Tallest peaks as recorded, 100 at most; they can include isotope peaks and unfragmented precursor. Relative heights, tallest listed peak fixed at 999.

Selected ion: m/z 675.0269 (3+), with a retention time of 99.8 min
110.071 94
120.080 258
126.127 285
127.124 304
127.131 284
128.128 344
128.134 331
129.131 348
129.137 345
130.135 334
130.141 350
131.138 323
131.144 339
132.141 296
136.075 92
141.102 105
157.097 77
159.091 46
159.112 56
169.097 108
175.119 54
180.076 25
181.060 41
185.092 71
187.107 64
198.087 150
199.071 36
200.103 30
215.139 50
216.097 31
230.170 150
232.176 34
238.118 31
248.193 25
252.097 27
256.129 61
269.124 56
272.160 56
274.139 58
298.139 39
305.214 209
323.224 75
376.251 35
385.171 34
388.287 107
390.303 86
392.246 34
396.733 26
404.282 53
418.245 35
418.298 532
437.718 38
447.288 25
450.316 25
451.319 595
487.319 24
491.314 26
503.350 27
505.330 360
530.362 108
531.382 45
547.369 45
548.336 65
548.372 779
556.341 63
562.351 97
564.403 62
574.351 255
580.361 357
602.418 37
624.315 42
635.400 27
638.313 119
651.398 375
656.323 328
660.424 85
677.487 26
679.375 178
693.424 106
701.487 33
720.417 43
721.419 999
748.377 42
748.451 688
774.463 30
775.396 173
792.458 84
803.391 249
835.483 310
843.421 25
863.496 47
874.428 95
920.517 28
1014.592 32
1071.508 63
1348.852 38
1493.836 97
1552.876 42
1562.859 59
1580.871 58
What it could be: {"[+304.2071]-LSC[+47.9847]FAQSVSPAEK[+304.2071]": 0.90}
Mods: a TMTpro tag on the N-terminus, trioxidation on C3 and a TMTpro tag on K13
Theoretical neutral mass: 2022.0589 Da
Intensity explained: 67%
Backbone bonds with an ion: 10 of 12
From protein: Fascin (Fscn1, Q61553)
Position in protein: 119-131
Taxon: Mus musculus
Residues whose order the peaks leave open: Q6-V8
Peaks accounted for: 748.451 y4+, 451.319 y1+, 418.298 b1+, 651.398 y3+, 505.330 b2+, 580.361 y2+, 130.141 reporter ion, 129.131 reporter ion, 129.137 reporter ion, 128.128 reporter ion, 131.144 reporter ion, 130.135 reporter ion, 128.134 reporter ion, 656.323 b3+, 131.138 reporter ion, 835.483 y5+, 127.124 reporter ion, 132.141 reporter ion, 126.127 reporter ion, 127.131 reporter ion, 120.080 imm F, 803.391 b4+, 305.214 tag ion, 775.396 a4+, 198.087 QS-H2O internal, 638.313 b3-H2O+, 169.097 PA internal, 141.102 PA-CO internal, 562.351 y2-H2O+, 874.428 b5+, 390.303 a1+, 157.097 SP-CO internal, 185.092 SP internal, 187.107 SV internal, 1071.508 b7-H2O+, 256.129 SPA internal, 274.139 SVS internal, 159.112 SV-CO internal, 298.139 PAE internal, 418.245 y5++, 385.171 SPAE internal, 216.097 QS internal, 238.118 SPA-H2O internal, 200.103 AQ internal, 487.319 b2-H2O+

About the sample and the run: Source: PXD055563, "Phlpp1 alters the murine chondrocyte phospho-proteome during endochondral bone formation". Material from Mus musculus was analysed. Sample conditions: material: chondrocytes; extract: total protein (unenriched); fraction: 09. Protein digestion was performed with trypsin. Spectra were acquired on Orbitrap Fusion Lumos.